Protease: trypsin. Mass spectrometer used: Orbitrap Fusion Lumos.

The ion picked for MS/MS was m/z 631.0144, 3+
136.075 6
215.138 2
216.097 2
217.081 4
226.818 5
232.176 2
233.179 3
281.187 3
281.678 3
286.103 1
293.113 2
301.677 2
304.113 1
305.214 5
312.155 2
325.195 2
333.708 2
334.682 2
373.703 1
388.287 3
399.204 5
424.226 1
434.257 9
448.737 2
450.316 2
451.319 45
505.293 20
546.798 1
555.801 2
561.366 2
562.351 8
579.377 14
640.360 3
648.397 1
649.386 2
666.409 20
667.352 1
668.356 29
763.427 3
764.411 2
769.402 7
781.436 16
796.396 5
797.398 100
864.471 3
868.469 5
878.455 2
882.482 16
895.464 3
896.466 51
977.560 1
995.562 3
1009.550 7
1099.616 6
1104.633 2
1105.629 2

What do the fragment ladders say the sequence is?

In neutral form, the 3+ precursor at m/z 631.0144 has a mass of 1890.021 Da.

y series, read from the C-terminus, starting from water plus a proton (19.018):
y1 451.319: +432.301 = K(+304.21)
y2 579.377: +128.058 = Q
y3 666.409: +87.032 = S
y4 781.436: +115.027 = D
y5 882.482: +101.046 = T
y6 995.562: +113.080 = L/I
Delta (MH+ - last y): 895.47 = a stretch that the mass alone does not identify

With a proton (1.007) as the starting point, the b ladder from the N-terminus reads:
b1 434.257: +433.250 = E with the terminal +304.21
b2 505.293: +71.036 = A
b3 668.356: +163.063 = Y
b4 797.398: +129.042 = E
b5 896.466: +99.068 = V
b6 1009.550: +113.084 = L/I

The matched sequence, (tmtpro)-EAYEVLTDSQK(tmtpro), has a theoretical mass of 1890.023 Da. The ladders do not distinguish L from I.

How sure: 99%
Fragment matches: b4 at 797.398, b5 at 896.466, y1 at 451.319, b3 at 668.356, y3 at 666.409, b2 at 505.293, y4 at 781.436, y5 at 882.482, y2 at 579.377, b1 at 434.257, y2-NH3 at 562.351, a4 at 769.402, b6 at 1009.550, imm(Y) at 136.075, a5 at 868.469, tag ion at 305.214, int TD at 217.081, y5-H2O at 864.471, a3 at 640.360, y2-NH3^2+ at 281.678, y4-H2O at 763.427, y6 at 995.562, y4-NH3 at 764.411, int LT at 215.138, y3-NH3 at 649.386, y2-H2O at 561.366, int YE at 293.113, y3-NH3^2+ at 325.195, b5-H2O at 878.455, int SQ at 216.097, y3^2+ at 333.708, int TDS-H2O at 286.103, y6-H2O at 977.560, int TDS at 304.113, y3-H2O at 648.397